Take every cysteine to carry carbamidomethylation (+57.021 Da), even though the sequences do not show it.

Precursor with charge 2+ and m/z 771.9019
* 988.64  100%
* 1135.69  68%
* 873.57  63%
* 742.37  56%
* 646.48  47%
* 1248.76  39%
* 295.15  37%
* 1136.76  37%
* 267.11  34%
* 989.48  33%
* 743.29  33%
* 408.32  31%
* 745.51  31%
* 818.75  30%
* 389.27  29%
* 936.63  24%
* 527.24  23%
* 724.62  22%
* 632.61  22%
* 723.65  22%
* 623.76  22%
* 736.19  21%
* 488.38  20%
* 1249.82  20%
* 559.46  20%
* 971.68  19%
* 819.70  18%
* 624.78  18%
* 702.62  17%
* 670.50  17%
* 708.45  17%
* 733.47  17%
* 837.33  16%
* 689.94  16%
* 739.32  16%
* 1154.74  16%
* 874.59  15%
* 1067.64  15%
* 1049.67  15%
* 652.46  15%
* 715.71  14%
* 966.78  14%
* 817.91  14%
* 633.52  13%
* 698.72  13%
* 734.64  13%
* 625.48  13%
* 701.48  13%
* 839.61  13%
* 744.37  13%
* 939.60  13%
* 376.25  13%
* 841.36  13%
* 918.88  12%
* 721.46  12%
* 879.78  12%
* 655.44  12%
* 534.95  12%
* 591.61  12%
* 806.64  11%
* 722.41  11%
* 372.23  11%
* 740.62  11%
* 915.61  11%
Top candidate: FFLFDLNSAVNAGK (99%)
Mods: none
Precursor mass error: +0.9 ppm
Bond coverage: 9 of 13
Protein: Lipoprotein (mhp695, Q5ZZL3)
Measured neutral mass: 1541.789 Da
Residues whose order the peaks leave open: L6-N7, N11-K14
Explained peaks:
389.27 → y4+
488.38 → y5+
559.46 → y6+
646.48 → y7+
873.57 → y9+
988.64 → y10+
1135.69 → y11+
1248.76 → y12+
698.72 → y13++
295.15 → b2+
408.32 → b3+
670.50 → b5+
1154.74 → b10+
372.23 → y4-NH3+
652.46 → b5-H2O+
267.11 → a2+
874.59 → y9+ isotope
989.48 → y10+ isotope
1136.76 → y11+ isotope
1249.82 → y12+ isotope

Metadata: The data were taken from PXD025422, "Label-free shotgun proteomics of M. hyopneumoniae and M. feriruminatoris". Organisms in this study: Mesomycoplasma hyopneumoniae 232 and Mycoplasma feriruminatoris. The sample: strain: 232; material: cells; medium: Hayflick medium without glucose with 0.5% sodium pyruvate; time: 48 h growth. Digestion was done with trypsin. Fragmentation was carried out by CID, with LTQ Orbitrap Velos as the instrument. Fragment m/z values are accurate only to about 0.5.